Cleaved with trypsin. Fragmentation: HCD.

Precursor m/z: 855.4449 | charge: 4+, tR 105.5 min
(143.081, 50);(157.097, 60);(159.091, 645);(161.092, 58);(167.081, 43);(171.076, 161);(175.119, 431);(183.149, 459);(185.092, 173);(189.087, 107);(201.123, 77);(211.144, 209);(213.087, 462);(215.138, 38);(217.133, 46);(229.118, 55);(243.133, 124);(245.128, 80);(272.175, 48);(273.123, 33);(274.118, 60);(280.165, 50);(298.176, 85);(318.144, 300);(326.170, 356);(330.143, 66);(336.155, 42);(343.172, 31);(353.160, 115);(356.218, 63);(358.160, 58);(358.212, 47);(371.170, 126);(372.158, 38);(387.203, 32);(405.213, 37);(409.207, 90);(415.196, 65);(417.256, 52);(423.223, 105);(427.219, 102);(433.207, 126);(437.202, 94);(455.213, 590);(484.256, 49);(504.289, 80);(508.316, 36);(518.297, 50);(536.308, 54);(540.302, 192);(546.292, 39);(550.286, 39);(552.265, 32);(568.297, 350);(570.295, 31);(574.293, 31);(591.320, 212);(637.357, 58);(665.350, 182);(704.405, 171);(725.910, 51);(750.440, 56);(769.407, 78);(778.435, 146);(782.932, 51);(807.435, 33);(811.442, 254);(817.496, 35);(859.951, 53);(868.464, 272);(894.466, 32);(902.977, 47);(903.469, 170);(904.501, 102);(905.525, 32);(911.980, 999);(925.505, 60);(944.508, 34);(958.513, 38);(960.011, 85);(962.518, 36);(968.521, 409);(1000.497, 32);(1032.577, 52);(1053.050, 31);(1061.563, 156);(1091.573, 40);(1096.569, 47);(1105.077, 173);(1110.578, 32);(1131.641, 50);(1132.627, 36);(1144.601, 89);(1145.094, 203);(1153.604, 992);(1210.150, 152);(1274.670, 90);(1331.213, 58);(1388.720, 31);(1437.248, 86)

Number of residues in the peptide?
It contains 31 residues.

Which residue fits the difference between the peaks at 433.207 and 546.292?
The observed gap, 113.085, agrees with the residue mass of leucine or isoleucine (L/I), 113.084.

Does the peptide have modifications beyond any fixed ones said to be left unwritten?
No modifications to list.

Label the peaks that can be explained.
175.12 is y1 +R | 417.26 is y4 +GGK | 504.29 is y5 +S | 591.32 is y6 +S | 704.41 is y7 +L | 817.50 is y8 +I | 1032.58 is y10 +QS | 1131.64 is y11 +V | 725.91 is y13 2+ +YR | 782.93 is y14 2+ +N | 811.44 is y15 2+ +G | 868.46 is y16 2+ +N | 911.98 is y17 2+ +S | 968.52 is y18 2+ +L | 1061.56 is y19 2+ +W | 1105.08 is y20 2+ +S | 1153.60 is y21 2+ +P | 769.41 is y21 3+ | 1210.15 is y22 2+ +L | 1274.67 is y23 2+ +E | 1331.21 is y24 2+ +L | 1388.72 is y25 2+ +D | 1437.25 is y26 2+ +P | 189.09 is b2 +ST | 336.16 is b3 +F | 433.21 is b4 +P | 546.29 is b5 +L | 1000.50 is b9 | 574.29 is y6-NH3 | 859.95 is y16-NH3 2+ | 902.98 is y17-H2O 2+ | 903.47 is y17-NH3 2+ | 960.01 is y18-NH3 2+ | 1053.05 is y19-NH3 2+ | 1096.57 is y20-NH3 2+ | 1144.60 is y21-H2O 2+ | 1145.09 is y21-NH3 2+ | 171.08 is b2-H2O | 318.14 is b3-H2O | 415.20 is b4-H2O | 161.09 is a2 | 405.21 is a4 | 518.30 is a5 | 157.10 is internal PS-CO | 167.08 is internal PS-H2O | 183.15 is internal PL-CO | 185.09 is internal PS | 201.12 is internal LS | 211.14 is internal PL | 213.09 is internal PD | 215.14 is internal LE-CO | 217.13 is internal FP-CO | 229.12 is internal DL | 243.13 is internal LE | 245.13 is internal FP | 274.12 is internal SW | 280.17 is internal LPS-H2O | 298.18 is internal LPS | 326.17 is internal LPD | 353.16 is internal PSW-H2O | 356.22 is internal LEL | 358.16 is internal DLE | 358.21 is internal FPL | 371.17 is internal PSW | 387.20 is internal SWL | 423.22 is internal PLPD | 427.22 is internal ELPS | 455.21 is internal PDLE | 484.26 is internal LPSW | 536.31 is internal PLPDL | 568.30 is internal PDLEL | 665.35 is internal PLPDLE | 159.09 is immonium W

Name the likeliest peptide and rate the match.
STFPLPDLELPSWLSNGNYRVQSILSSGGKR
Match confidence: 90%